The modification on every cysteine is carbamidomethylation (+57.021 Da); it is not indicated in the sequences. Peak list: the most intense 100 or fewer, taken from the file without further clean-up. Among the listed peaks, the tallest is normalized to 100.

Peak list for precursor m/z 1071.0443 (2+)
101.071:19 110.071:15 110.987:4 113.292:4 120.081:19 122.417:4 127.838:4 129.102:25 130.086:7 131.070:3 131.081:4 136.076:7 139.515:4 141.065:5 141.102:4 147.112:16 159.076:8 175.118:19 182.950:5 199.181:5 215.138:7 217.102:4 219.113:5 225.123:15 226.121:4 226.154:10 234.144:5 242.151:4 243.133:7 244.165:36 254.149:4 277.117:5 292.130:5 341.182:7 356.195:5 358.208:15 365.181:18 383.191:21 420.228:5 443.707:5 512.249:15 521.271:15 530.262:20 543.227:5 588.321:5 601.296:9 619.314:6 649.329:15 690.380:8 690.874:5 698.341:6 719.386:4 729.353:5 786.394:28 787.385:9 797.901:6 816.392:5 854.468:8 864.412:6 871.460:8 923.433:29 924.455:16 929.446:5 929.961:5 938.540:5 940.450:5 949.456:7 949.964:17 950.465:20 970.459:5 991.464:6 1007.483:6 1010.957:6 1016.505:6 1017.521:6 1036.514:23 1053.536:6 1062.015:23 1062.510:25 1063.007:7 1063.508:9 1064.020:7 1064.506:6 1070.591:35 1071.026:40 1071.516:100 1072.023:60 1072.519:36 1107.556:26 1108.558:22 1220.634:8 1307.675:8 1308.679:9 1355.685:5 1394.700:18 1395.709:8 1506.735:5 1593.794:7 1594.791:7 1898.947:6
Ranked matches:
- ELGTFAQSSIALHHQYNPK (0.99)
Monoisotopic mass: 2140.0702 Da
Precursor mass error: +1.8 ppm
Bond coverage: 15 of 18
Peak labels: 244.165 y2, 923.433 y7, 786.394 y6, 1107.556 y9, 1062.510 p-H2O++ iso1, 129.102 y1-H2O, 1062.015 p-H2O++, 1036.514 y8, 1108.558 y9 iso1, 383.191 b4-H2O, 950.465 y17++ iso1, 530.262 b5-H2O, 101.071 Imm-Q, 120.081 Imm-F, 1394.700 y12, 949.964 y17++, 147.112 y1, 521.271 y4, 225.123 b2-H2O, 649.329 y5, 358.208 y3, 110.071 Imm-H, 226.154 y2-H2O, 1063.508 p-H2O++ iso3, 601.296 b6-H2O, 1308.679 y11 iso1, 1220.634 y10, 1395.709 y12 iso1, 1307.675 y11, 159.076 internal GT, 341.182 y3-NH3, 215.138 a2, 949.456 b17++, 1593.794 y14, 130.086 y1-NH3, 1594.791 y14 iso1, 1063.007 p-H2O++ iso2, 243.133 b2, 136.076 Imm-Y, 619.314 b6, 1898.947 y17, 1016.505 b10-H2O, 1355.685 b13, 940.450 b17-H2O++, 543.227 internal HQYN, 729.353 b7-H2O, 816.392 b8-H2O, 141.065 internal GT-H2O, 219.113 internal FA, 131.081 internal GT-CO

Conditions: The sample was sourced from Homo sapiens. Sample conditions: run type: fraction series; strain: MHCC97H; material: cells; health: hepatocellular carcinoma; method: Q Exactive, data-dependent LC-MS/MS. Fragmentation type: HCD.